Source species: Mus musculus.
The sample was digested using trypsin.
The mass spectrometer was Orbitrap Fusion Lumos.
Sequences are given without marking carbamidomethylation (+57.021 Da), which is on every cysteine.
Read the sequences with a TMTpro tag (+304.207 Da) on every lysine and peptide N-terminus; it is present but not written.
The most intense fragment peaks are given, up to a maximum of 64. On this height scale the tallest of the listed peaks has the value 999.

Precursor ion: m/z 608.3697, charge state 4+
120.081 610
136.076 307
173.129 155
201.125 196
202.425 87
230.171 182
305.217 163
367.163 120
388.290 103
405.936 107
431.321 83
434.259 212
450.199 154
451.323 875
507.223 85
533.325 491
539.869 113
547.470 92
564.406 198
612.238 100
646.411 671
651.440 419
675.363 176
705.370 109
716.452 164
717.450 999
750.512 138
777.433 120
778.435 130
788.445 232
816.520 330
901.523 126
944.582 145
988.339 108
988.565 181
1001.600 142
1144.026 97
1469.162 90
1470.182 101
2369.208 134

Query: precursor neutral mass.
Neutral mass: 2429.450 Da; formula: (m/z − 1.00728) × 4.

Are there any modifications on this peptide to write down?
No, there is none to report.

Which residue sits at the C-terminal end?
Lysine, K.

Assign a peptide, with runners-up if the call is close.
- EVIAVQGPPDGTVLVSIK | firm

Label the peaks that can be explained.
173.129 (internal-TV-CO) | 201.125 (internal-TV) | 305.217 (whole tag) | 367.163 (internal-GPPD) | 434.259 (b1) | 451.323 (y1) | 533.325 (b2) | 564.406 (y2) | 646.411 (b3) | 651.440 (y3) | 717.450 (b4) | 750.512 (y4) | 816.520 (b5) | 944.582 (b6) | 1001.600 (b7)

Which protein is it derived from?
Synaptojanin-1 (Synj1, Q8CHC4), residues 884 to 901.